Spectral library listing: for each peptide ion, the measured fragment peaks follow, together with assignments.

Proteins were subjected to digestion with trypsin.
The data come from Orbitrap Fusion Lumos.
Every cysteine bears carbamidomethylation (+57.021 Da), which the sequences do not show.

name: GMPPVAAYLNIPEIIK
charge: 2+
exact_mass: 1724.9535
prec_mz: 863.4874
mz: [143.118,147.113,147.416,159.093,175.119,178.305,183.150,185.093,185.164,189.069,197.129,199.181,201.124,206.159,212.507,213.088,216.098,227.103,229.119,240.135,243.134,260.198,270.275,294.182,340.188,365.219,390.394,437.160,599.378,769.456,826.497,939.546,944.448,1102.653,1165.635,1173.693,1244.733,1278.696,1354.630,1440.843]
rel_int: [4,12,3,4,12,9,6,5,5,4,7,7,4,4,4,4,5,9,4,4,6,10,5,15,9,5,5,4,24,100,9,20,5,12,13,7,17,7,6,16]
label: [null,"y1",null,null,null,null,null,null,null,"b2","internal PV",null,null,null,null,null,null,"internal PE",null,null,"internal EI","y2",null,"internal PPV","internal IPE","internal PPVA",null,null,"y5","y14(2+)","y7",null,null,"y9",null,"y10","y11",null,null,"y13"]
Estimated confidence: 0.99